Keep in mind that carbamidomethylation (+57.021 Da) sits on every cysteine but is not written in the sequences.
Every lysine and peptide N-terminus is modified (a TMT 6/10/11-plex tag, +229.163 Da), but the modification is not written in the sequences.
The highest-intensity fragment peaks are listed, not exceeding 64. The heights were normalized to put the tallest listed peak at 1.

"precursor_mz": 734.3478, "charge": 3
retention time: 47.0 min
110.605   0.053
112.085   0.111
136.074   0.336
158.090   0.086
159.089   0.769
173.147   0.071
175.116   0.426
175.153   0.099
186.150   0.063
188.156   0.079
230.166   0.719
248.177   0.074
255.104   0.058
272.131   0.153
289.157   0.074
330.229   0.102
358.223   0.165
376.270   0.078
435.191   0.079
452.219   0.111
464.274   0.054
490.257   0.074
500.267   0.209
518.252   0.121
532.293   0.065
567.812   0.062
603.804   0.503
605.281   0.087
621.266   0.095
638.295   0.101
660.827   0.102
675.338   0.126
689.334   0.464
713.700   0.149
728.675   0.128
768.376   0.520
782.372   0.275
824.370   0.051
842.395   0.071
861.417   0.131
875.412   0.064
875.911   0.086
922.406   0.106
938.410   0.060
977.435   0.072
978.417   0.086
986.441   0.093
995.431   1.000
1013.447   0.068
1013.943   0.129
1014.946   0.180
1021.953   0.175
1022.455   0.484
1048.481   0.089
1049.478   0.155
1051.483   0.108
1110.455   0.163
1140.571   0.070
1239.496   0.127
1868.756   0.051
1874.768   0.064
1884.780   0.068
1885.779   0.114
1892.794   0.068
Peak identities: [(175.116, "y(1)"), (289.157, "y(2)"), (452.219, "y(3)"), (638.295, "y(4)"), (824.370, "y(5)"), (938.410, "y(7)"), (995.431, "y(8)"), (1110.455, "y(9)"), (1239.496, "y(10)"), (842.395, "y(12)(2+)"), (922.406, "y(13)(2+)"), (358.223, "b(1)"), (518.252, "b(2)"), (605.281, "b(3)"), (603.804, "b(6)(2+)"), (660.827, "b(8)(2+)"), (689.334, "b(9)(2+)"), (782.372, "b(10)(2+)"), (875.412, "b(11)(2+)"), (158.090, "y(1)-NH3"), (272.131, "y(2)-NH3"), (435.191, "y(3)-NH3"), (621.266, "y(4)-NH3"), (330.229, "a(1)"), (490.257, "a(2)"), (728.675, "precursor-NH3(3+)"), (112.085, "R-NH3 immonium"), (136.074, "Y immonium"), (159.089, "W immonium"), (230.166, "whole tag"), (875.911, "b(11)(2+) isotope")]
Best match: QCSKEDGGGWWYNR - 0.99
Molecular formula: C91[13C]8H143N25[15N]2O28S | Calculated mass: 2200.0526 Da | Error: -14.1 ppm | Matched intensity: 63% | Order not fixed by the main ion series: none

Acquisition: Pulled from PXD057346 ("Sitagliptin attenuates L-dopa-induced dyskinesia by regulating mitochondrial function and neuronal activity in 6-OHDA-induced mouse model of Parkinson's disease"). Organism of origin: Mus musculus. Sample conditions: run type: fraction series; material: striatum; mixed conditions: vehicle + L-dopa and sitagliptin + L-dopa; fraction: fraction 01. Digestion of the proteins employed trypsin. Recorded with HCD fragmentation (instrument: Orbitrap Exploris 240).